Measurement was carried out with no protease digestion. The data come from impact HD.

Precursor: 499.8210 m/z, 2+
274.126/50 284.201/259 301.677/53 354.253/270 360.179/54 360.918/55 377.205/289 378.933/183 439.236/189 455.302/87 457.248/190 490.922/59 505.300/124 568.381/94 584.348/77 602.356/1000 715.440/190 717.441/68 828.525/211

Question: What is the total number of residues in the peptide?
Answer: 9 residues in total.

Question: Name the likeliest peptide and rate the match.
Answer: AVLLPKKTE, probability 99%

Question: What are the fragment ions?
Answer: {"602.356": "y5", "377.205": "y3", "354.253": "int(PKK)", "284.201": "b3", "828.525": "y7", "715.440": "y6", "505.300": "y4", "455.302": "y8-H2O^2", "584.348": "y5-H2O", "360.179": "y3-NH3", "301.677": "y5^2"}